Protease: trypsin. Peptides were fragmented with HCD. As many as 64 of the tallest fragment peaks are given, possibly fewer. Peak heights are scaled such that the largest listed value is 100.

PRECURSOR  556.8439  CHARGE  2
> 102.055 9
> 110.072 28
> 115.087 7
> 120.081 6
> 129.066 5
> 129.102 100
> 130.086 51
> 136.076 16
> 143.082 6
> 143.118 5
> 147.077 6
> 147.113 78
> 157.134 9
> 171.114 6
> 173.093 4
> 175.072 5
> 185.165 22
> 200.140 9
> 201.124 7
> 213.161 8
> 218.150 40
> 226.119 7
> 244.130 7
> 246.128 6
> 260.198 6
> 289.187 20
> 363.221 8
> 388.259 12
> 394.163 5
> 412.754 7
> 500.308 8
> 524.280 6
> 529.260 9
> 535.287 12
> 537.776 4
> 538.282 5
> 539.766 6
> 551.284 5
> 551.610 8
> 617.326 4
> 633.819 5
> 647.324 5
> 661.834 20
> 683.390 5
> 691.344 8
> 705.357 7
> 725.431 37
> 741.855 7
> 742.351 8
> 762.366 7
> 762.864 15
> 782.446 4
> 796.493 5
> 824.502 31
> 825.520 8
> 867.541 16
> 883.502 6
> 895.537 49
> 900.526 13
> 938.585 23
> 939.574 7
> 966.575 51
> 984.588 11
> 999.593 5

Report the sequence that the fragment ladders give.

Neutral mass 1111.673 Da (precursor m/z 556.8439, 2+).

y series, C-terminal end first, starting from the mass of water plus a proton (19.018):
y1 147.113: +128.095 = K
y2 218.150: +71.037 = A
y3 289.187: +71.037 = A
y4 388.259: +99.072 = V
y? 900.526: +512.267 = an open gap
y? 999.593: +99.067 = V
Delta mass, final y ion to intact peptide (MH+): 113.09 = L/I

b fragments, read from the N-terminus, starting with one proton (1.007):
b2 213.161: +212.154 = a gap that may be L/I + V (this step gives no order)
b? 725.431: +512.270 = an open gap
b? 824.502: +99.071 = V
b? 895.537: +71.035 = A
b? 966.575: +71.038 = A
From the final b ion to the whole peptide (MH+ minus water): 128.09 = K

So far the sequence reads LV[gap 512.270]VAAK, with masses in place of the unread parts. Leu and Ile weigh the same, so both are written L.

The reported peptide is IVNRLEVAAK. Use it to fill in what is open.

Gap 512.270 -> NRLE (512.271)
Peptide mass: 1111.671 Da (calculated).

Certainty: 0.99
Matched peaks:
ion	m/z
y1+	147.113
y2+	218.150
y3+	289.187
y4+	388.259
y8+	900.526
y9+	999.593
y9++	500.308
b2+	213.161
b6+	725.431
b6++	363.221
b7+	824.502
b7++	412.754
b8+	895.537
b9+	966.575
y1-H2O+	129.102
y1-NH3+	130.086
y2-H2O+	200.140
y2-NH3+	201.124
y8-NH3+	883.502
a2+	185.165
a8+	867.541
a9+	938.585
internal-AA-CO	115.087
internal-AA	143.082
internal-VA-CO	143.118
internal-VA	171.114
imm. E	102.055